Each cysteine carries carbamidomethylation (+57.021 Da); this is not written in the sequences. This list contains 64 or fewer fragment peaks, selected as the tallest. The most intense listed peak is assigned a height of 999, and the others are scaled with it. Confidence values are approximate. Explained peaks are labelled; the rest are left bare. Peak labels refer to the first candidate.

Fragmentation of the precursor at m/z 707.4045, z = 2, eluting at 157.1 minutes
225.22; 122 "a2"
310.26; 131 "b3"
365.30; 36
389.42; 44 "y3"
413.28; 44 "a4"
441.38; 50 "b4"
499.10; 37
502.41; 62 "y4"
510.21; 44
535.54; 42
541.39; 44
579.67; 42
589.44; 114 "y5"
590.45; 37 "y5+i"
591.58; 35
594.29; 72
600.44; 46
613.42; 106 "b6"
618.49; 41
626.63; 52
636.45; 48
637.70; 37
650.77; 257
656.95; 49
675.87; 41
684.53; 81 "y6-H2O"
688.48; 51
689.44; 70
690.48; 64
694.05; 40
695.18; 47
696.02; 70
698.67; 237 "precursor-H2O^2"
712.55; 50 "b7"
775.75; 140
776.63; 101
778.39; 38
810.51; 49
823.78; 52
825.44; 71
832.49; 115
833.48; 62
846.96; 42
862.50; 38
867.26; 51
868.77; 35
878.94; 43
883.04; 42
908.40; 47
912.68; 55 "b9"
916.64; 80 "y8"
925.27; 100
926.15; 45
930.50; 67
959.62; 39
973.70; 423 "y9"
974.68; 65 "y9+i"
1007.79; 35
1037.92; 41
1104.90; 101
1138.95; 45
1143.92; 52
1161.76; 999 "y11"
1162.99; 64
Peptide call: (+26)-ILGMGDVLSLIEK
P(correct): 0.75
Observed mass: 1412.794 Da

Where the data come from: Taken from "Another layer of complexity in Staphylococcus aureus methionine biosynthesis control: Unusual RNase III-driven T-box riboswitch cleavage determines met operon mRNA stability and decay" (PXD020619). Taxon: Staphylococcus aureus subsp. aureus str. Newman. Conditions of this sample: strain: Newman; material: cells; medium: chemically defined medium without methionine; treatment: methionine addition after methionine deprivation; dose: 10 mM methionine; time: 60 min after methionine addition; method: Orbitrap Elite, label-free. Digestion of the proteins employed trypsin. Fragmentation was carried out by CID. Fragment m/z values are accurate only to about 0.5.